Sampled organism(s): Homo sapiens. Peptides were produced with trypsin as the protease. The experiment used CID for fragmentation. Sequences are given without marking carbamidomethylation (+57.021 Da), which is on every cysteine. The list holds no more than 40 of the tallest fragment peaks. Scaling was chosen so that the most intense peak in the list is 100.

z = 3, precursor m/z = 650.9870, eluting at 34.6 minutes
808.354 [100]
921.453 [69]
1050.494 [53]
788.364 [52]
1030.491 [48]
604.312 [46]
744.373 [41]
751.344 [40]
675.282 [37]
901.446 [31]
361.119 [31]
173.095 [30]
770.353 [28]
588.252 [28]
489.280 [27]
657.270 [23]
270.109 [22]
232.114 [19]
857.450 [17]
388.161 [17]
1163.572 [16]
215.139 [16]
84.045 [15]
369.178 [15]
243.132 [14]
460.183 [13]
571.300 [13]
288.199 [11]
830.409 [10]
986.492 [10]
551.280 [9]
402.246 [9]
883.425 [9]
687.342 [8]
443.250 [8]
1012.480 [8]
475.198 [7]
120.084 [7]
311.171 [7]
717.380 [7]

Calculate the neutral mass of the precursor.
Multiplying (m/z − 1.00728) by 3 gives a neutral mass of 1949.939 Da.

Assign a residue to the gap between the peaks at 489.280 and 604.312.
A difference of 115.032 is observed; it matches aspartate (D), residue mass 115.027.

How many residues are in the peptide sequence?
Its length is 17 residues.

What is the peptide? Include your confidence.
AECVQSLLELGM[+15.9949]DSNLR, probability 0.99

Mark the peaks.
Imm-E-H2O 84.045
a2 173.095
y2 288.199
b3 361.119
y3 402.246
int. SLLE 443.250
b4 460.183
int. CVQS 475.198
y4 489.280
b5 588.252
y5 604.312
b6-H2O 657.270
b6 675.282
y6-CH4SO 687.342
y6 751.344
b7-H2O 770.353
b7 788.364
y7 808.354
y8-CH4SO 857.450
b8-H2O 883.425
b8 901.446
y8 921.453
y9-CH4SO 986.492
b9-H2O 1012.480
b9 1030.491
y9 1050.494
y10 1163.572

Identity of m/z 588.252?
The ion b5 accounts for m/z 588.252: the first 5 residues (AECVQ), charge 1+.

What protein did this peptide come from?
Ankyrin repeat domain-containing protein 55 (ANKRD55, Q3KP44), residues 278 to 294.

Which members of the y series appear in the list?
y2, y3, y4, y5, y6, y7, y8, y9 and y10.